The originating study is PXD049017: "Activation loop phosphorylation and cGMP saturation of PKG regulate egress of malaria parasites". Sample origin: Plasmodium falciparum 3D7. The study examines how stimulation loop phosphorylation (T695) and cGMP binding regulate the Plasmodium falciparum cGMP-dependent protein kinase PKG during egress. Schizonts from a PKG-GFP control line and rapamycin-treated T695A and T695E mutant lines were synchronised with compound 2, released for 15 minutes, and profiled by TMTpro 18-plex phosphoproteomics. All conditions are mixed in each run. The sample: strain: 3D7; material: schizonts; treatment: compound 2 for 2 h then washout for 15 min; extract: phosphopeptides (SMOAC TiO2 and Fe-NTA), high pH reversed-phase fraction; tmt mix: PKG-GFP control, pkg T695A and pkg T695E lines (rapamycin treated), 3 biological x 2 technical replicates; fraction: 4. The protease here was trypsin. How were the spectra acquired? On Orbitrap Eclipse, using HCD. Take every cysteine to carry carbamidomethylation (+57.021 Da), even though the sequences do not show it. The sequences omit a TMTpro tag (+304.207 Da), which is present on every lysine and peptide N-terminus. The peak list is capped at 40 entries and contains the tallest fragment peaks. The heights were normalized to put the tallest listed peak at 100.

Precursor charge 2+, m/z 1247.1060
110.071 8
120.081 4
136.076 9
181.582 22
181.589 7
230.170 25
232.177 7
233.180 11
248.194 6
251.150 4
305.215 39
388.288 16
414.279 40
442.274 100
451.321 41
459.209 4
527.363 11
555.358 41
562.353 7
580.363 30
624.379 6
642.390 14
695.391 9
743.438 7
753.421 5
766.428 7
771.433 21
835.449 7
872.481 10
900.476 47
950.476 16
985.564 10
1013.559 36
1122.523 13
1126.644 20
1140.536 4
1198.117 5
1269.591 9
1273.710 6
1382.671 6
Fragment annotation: 451.32 is y1 +K, 580.36 is y2 +E, 695.39 is y3 +D, 766.43 is y4 +A, 442.27 is b1 +H, 555.36 is b2 +I, 642.39 is b3 +S, 771.43 is b4 +E, 900.48 is b5 +E, 1013.56 is b6 +L, 1126.64 is b7 +L, 1273.71 is b8 +F, 562.35 is y2-H2O, 835.45 is y5-H3PO4, 950.48 is y6-H3PO4, 1122.52 is y8-H3PO4, 1269.59 is y9-H3PO4, 1382.67 is y10-H3PO4, 624.38 is b3-H2O, 753.42 is b4-H2O, 414.28 is a1, 527.36 is a2, 743.44 is a4, 872.48 is a5, 985.56 is a6, 1198.12 is p-H3PO4(2+), 459.21 is int. ISEE, 110.07 is immonium H, 120.08 is immonium F, 305.22 is whole tag
Candidates, best first:
* HISEELLFGDDS(ph)ADEK 99%
PTMs: phosphorylation on S12
Chemical formula: C93[13C]14H168N21[15N]4O40P
Calculated mass: 2492.1969 Da
Matched intensity: 84%
Bonds covered: 12 of 15
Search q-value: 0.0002
From protein: Pre-mRNA-splicing factor CWC22, putative (PF3D7_1238300, Q8I540)
Taxon: Plasmodium falciparum
Neutral mass: 2492.197 Da
Order not fixed by the main ion series: G9-S12